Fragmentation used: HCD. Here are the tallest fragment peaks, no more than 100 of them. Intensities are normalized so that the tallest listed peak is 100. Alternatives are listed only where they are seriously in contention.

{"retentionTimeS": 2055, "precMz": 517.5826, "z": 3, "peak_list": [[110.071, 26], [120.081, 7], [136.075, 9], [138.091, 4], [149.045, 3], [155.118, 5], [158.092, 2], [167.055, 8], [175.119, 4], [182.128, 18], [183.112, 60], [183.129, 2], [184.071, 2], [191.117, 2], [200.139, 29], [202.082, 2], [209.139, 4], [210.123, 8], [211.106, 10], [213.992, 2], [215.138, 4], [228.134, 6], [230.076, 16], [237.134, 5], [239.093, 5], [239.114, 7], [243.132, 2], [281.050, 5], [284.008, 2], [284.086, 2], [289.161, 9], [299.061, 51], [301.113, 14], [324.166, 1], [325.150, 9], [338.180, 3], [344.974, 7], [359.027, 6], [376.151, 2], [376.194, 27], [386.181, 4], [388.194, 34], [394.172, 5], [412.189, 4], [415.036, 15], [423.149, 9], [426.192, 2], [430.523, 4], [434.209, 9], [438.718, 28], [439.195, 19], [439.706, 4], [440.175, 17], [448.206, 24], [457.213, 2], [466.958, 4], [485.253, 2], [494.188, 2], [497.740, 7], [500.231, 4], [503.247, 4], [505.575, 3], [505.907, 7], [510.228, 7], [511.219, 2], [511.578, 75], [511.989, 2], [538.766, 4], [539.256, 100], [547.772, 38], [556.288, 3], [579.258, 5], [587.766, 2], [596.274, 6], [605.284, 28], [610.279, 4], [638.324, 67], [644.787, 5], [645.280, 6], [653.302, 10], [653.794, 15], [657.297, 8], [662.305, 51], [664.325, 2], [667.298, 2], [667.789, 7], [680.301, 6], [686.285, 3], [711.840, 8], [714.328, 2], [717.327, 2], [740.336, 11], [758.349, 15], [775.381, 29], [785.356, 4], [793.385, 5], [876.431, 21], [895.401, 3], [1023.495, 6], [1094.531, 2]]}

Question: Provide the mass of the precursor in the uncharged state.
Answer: With 1.00728 as the proton mass, (m/z − 1.00728) × 3 = 1549.726 Da.

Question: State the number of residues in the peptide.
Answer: A total of 14 residues.

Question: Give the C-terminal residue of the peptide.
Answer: R (arginine).

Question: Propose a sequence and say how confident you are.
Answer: QVNDAFTHVYSGGR (confident)

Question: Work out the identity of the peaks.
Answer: H immonium = 110.071; F immonium = 120.081; Y immonium = 136.075; y1-NH3 = 158.092; y1 = 175.119; int(SGG-H2O) = 184.071; a2 = 200.139; int(SGG) = 202.082; int(HV-CO) = 209.139; b2-H2O = 210.123; b2-NH3 = 211.106; b2 = 228.134; int(ND) = 230.076; int(HV) = 237.134; int(TH) = 239.114; y3 = 289.161; int(NDA) = 301.113; b3-H2O = 324.166; b3-NH3 = 325.150; int(THV) = 338.180; y4 = 376.194; int(FTH) = 386.181; y7^2 = 388.194; y8^2 = 438.718; b4-H2O = 439.195; b4-NH3 = 440.175; b8-H2O^2 = 448.206; int(FTHV) = 485.253; b9-H2O^2 = 497.740; y9-H2O^2 = 503.247; b5-H2O = 510.228; prec-H2O^3 = 511.578; y10-H2O^2 = 538.766; y5 = 539.256; y10^2 = 547.772; y11-H2O^2 = 596.274; y11^2 = 605.284; y6 = 638.324; y12-H2O^2 = 653.302; y12-NH3^2 = 653.794; b6-H2O = 657.297; y12^2 = 662.305; b13-NH3^2 = 680.301; y13^2 = 711.840; b7-H2O = 758.349; y7 = 775.381; y8 = 876.431; b8-H2O = 895.401; y9 = 1023.495; y10 = 1094.531

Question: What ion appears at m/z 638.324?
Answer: The peak at m/z 638.324 is the ion y6, which here means the last 6 residues (VYSGGR), charge 1+.

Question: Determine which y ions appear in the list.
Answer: y1, y3, y4, y5, y6, y7, y8, y9, y10, y11, y12 and y13.